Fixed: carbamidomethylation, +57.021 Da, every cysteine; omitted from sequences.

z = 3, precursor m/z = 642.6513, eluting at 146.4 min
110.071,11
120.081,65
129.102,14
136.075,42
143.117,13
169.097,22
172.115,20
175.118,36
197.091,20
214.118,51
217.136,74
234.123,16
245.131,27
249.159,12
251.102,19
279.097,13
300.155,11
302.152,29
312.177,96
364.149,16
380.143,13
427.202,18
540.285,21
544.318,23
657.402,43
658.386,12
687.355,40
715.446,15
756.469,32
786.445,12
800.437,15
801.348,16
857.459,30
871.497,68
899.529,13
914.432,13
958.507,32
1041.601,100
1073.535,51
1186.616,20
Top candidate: VNFTDYLDTGIFLDHR
Posterior probability: 99%
PTMs: none
Molecular formula: C88H128N22O27
Monoisotopic mass: 1924.9319 Da
Intensity explained: 51%
Cleavages seen: 11 of 15
Fragment matches:
H immonium	110.071
F immonium	120.081
Y immonium	136.075
y_1	175.118
b_2-NH3	197.091
b_2	214.118
int(DY-CO)	251.102
int(DY)	279.097
y_2	312.177
int(FTD)	364.149
int(TDY)	380.143
y_3	427.202
y_4	540.285
y_5	687.355
y_6	800.437
y_7	857.459
y_8	958.507
y_9	1073.535
y_10	1186.616

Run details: Recorded for this sample: organism: microbial mat metagenome (Epsilon- and Gammaproteobacteria); material: filamentous microbial biofilm; setting: shallow-water marine gas vent, about 3 m depth; extract: total protein, Laemmli buffer and urea, in-gel trypsin digest; method: label-free nanoLC-MS/MS, C18, Q Exactive HF, data-dependent acquisition. The proteins had been digested by trypsin.